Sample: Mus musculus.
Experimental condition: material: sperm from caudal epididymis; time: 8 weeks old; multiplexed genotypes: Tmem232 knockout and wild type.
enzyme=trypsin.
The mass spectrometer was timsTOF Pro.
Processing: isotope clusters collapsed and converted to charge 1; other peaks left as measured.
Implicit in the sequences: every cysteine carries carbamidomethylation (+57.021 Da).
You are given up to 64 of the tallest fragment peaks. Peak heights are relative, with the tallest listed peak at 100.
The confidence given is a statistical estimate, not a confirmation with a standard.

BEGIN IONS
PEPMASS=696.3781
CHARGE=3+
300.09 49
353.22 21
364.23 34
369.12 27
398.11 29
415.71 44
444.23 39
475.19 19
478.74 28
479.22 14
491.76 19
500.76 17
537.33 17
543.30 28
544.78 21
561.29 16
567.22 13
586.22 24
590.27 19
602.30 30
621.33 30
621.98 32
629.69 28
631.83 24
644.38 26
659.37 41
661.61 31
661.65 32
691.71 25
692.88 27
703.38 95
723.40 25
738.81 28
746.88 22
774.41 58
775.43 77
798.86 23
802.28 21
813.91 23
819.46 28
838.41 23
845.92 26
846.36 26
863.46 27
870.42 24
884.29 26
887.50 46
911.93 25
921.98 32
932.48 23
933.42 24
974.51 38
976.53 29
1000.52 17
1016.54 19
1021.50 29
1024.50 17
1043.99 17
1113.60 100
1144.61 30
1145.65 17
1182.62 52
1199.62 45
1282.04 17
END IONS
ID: ILHVDN[Deamidated]HIGISIAGLTADAR (confidence 0.85); else anything else (confidence 0.15)
Modifications: deamidation on N6; Formula: C91H151N27O29; Mass error: -2.2 ppm; Share of listed intensity explained: 26%; Cleavages seen: 7 of 19; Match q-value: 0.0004; Protein match: Proteasome subunit alpha type-1 (Psma1, Q9R1P4)
Fragment assignments: 364.23 (b3); 415.71 (b7(2+)); 491.76 (b9-H2O(2+)); 500.76 (b9(2+)); 692.88 (b13(2+)); 746.88 (y15-NH3(2+)); 774.41 (y8); 819.46 (b16-H2O(2+)); 887.50 (y9); 921.98 (y18-H2O(2+)); 1000.52 (b9); 1113.60 (b10); 1182.62 (b11-H2O)